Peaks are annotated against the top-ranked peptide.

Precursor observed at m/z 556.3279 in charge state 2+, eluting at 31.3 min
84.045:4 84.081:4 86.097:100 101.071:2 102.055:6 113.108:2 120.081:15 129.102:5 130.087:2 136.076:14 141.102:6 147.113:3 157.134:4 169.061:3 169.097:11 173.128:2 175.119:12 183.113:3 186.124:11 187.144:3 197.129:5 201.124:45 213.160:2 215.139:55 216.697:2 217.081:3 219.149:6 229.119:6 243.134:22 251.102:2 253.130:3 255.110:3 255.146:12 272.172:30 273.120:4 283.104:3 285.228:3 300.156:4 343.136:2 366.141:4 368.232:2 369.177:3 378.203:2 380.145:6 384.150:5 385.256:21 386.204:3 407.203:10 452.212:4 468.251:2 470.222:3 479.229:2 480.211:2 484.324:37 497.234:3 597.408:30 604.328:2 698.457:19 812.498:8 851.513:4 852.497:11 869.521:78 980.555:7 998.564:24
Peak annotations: immonium E-H2O = 84.045 | immonium L/I = 86.097 | immonium E = 102.055 | y1 = 175.119 | LV internal = 213.160 | a2 = 215.139 | b2 = 243.134 | GNT-H2O internal = 255.110 | y2-NH3 = 255.146 | y2 = 272.172 | GNT internal = 273.120 | b3 = 300.156 | y3-NH3 = 368.232 | y3 = 385.256 | GNTL internal = 386.204 | y4 = 484.324 | b5-H2O = 497.234 | y5 = 597.408 | y6 = 698.457 | y7 = 812.498 | y8-H2O = 851.513 | y8-NH3 = 852.497 | y8 = 869.521 | y9-H2O = 980.555 | y9 = 998.564
First choice: IEGNTLVIPR (confidence 99%)
Mods: none
Formula: C49H86N14O15
Calculated monoisotopic mass: 1110.6397 Da
Mass error: +1.4 ppm
Matched intensity: 70%
Species: Mus musculus
Precursor neutral mass: 1110.641 Da

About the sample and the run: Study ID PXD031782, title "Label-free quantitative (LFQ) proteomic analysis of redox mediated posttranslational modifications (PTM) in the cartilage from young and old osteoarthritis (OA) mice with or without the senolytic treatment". Organism(s): Mus musculus. Recorded for this sample: strain: C57BL/6; material: knee joint cartilage; health: osteoarthritis (anterior cruciate ligament transection). Digestion enzyme: trypsin. Spectra from Q Exactive HF.